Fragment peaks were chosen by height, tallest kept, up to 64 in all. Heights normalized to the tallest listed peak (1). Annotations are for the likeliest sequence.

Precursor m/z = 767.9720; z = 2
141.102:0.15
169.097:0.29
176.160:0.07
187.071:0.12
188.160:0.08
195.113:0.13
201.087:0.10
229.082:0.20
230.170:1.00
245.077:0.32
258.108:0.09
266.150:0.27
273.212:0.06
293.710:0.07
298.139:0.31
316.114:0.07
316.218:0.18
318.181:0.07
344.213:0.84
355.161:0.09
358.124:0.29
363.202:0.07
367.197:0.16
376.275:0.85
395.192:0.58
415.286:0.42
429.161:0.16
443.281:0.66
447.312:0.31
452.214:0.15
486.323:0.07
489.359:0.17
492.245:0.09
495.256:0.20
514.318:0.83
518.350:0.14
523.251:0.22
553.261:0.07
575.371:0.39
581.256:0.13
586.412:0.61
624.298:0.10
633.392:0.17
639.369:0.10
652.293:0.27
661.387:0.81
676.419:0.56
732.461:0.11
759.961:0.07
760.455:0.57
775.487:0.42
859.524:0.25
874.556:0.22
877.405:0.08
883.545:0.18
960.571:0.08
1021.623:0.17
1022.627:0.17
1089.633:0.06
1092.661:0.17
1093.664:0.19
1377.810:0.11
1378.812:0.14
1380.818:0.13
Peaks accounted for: 376.275 -> y1, 447.312 -> y2, 518.350 -> y3, 575.371 -> y4, 676.419 -> y5, 775.487 -> y6, 874.556 -> y7, 1021.623 -> y8, 1092.661 -> y9, 344.213 -> b1, 443.281 -> b2, 514.318 -> b3, 661.387 -> b4, 760.455 -> b5, 859.524 -> b6, 960.571 -> b7, 316.218 -> a1, 415.286 -> a2, 486.323 -> a3, 633.392 -> a4, 732.461 -> a5, 318.181 -> internal VAF, 230.170 -> intact tag, 1022.627 -> y8+i, 1093.664 -> y9+i
Proposed peptides:
  [TMT6plex]-NVAFVVTGAAK[TMT6plex], very high, 99%
Mods: a TMT 6/10/11-plex tag on the N-terminus and a TMT 6/10/11-plex tag on K11; Calculated monoisotopic mass: 1533.9285 Da; Error: +0.6 ppm; Intensity explained: 60%; From protein: Probable 6-phosphogluconolactonase (Pgls, Q9VZ64); Residues: 190-200; Stretches of unproven order: none

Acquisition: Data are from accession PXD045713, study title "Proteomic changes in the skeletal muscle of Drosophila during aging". Sample: Drosophila melanogaster. Sample conditions: run type: fraction series; strain: w1118; material: thorax (skeletal muscle), male; mixed conditions: age 1 week and 8 weeks; fraction: 10. Enzyme used for proteolysis: trypsin. Tandem mass spectra were obtained on Orbitrap Fusion by means of HCD fragmentation.